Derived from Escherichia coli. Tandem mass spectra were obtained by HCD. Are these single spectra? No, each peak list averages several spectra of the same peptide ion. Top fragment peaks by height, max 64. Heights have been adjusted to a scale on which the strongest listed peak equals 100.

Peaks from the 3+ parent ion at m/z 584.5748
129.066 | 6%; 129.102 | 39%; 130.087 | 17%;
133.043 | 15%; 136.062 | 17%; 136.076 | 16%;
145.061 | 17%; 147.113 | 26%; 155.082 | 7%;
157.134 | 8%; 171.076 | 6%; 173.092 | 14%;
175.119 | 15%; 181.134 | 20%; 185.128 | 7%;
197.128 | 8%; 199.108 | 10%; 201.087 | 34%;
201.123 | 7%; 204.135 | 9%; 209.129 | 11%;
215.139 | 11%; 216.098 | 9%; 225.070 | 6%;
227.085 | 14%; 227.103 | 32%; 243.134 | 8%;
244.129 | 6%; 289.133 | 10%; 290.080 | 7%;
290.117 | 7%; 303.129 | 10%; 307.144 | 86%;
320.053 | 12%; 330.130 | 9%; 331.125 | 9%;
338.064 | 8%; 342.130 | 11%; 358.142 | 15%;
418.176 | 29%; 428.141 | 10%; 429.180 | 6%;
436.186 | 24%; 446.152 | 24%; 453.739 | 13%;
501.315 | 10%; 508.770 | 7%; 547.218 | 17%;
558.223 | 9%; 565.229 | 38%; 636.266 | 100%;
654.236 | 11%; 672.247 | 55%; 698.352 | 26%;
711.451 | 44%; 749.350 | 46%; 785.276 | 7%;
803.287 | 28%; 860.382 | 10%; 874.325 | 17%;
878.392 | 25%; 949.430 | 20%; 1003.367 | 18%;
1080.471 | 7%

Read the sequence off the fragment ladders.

The precursor's neutral mass is 1750.703 Da, given m/z 584.5748 and charge 3+.

y series read C-terminus first; origin at water plus a proton (19.018):
y1 147.113: +128.095 = K
y 307.144: +160.031 = possibly C + G (order not shown)
y 436.186: +129.042 = E
y 565.229: +129.043 = E
y 636.266: +71.037 = A
y 749.350: +113.084 = L/I
y 878.392: +129.042 = E
y 949.430: +71.038 = A
y 1080.471: +131.041 = M
Gap from the last y ion to MH+: 671.24 = a gap, not read here

b ions: N-terminus first, starting mass one proton (1.007):
b2 145.061: +144.054 = possibly G + S (order not shown)
b3 216.098: +71.037 = A
b4 331.125: +115.027 = D
b5 446.152: +115.027 = D
b7 672.247: +226.095 = possibly E + P (order not shown)
b8 803.287: +131.040 = M
b9 874.325: +71.038 = A
b10 1003.367: +129.042 = E

Partial sequence: <144.054>ADD<226.095>MAELAEE<160.031>K. Any L could be I.

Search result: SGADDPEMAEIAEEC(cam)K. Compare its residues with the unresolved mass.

144.054 Da is SG, whose residues add up to 144.053.
226.095 Da is PE, whose residues add up to 226.095.
160.031 Da is C(cam), whose residues add up to 160.031.
The whole peptide comes to 1750.703 Da, against 1750.703 measured.

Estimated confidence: 0.99
Labelled peaks: 129.066 is GA internal; 129.102 is y1-H2O; 130.087 is y1-NH3; 133.043 is immonium C(cam); 145.061 is b2; 147.113 is y1; 157.134 is IA-CO internal; 173.092 is AE-CO internal; 185.128 is IA internal; 199.108 is PE-CO internal; 201.087 is AE internal; 215.139 is EI-CO internal; 216.098 is b3; 227.103 is PE internal; 243.134 is EI internal; 289.133 is y2-H2O; 290.080 is EC(cam) internal; 290.117 is y2-NH3; 303.129 is a4; 307.144 is y2; 330.130 is AEE internal; 331.125 is b4; 342.130 is DPE internal; 358.142 is PEM internal; 418.176 is y3-H2O; 428.141 is b5-H2O; 429.180 is PEMA internal; 436.186 is y3; 446.152 is b5; 547.218 is y4-H2O; 558.223 is PEMAE internal; 565.229 is y4; 636.266 is y5; 654.236 is b7-H2O; 672.247 is b7; 749.350 is y6; 785.276 is b8-H2O; 803.287 is b8; 860.382 is y7-H2O; 874.325 is b9; 878.392 is y7; 949.430 is y8; 1003.367 is b10; 1080.471 is y9